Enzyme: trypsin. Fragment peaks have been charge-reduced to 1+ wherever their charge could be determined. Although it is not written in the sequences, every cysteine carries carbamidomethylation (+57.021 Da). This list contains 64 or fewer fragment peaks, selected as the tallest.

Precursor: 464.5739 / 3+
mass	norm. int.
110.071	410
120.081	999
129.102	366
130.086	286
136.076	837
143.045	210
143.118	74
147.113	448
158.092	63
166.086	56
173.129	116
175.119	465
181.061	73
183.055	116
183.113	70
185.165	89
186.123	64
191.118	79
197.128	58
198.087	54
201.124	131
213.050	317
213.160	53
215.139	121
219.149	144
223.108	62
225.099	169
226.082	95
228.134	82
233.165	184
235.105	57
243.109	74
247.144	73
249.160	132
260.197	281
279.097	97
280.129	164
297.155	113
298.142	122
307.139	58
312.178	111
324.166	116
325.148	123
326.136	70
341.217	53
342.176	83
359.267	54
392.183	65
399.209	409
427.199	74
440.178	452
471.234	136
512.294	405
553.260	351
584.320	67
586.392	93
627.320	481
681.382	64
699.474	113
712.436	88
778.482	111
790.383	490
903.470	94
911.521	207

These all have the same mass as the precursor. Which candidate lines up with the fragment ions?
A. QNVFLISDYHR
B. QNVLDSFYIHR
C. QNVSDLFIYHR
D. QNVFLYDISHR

Answer: D
Per candidate, the matched b and y ions number 6 for A, 4 for B, 4 for C and 9 for D.

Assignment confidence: very high
Identified fragments:
175.119	y1
312.178	y2
399.209	y3
512.294	y4
627.320	y5
790.383	y6
903.470	y7
243.109	b2
342.176	b3
158.092	y1-NH3
225.099	b2-H2O
226.082	b2-NH3
324.166	b3-H2O
325.148	b3-NH3
471.234	b4-H2O
584.320	b5-H2O
173.129	internal-IS-CO
183.113	internal-IS-H2O
201.124	internal-IS
219.149	internal-VF-CO
247.144	internal-VF
279.097	internal-YD
392.183	internal-LYD
110.071	imm(H)
120.081	imm(F)
136.076	imm(Y)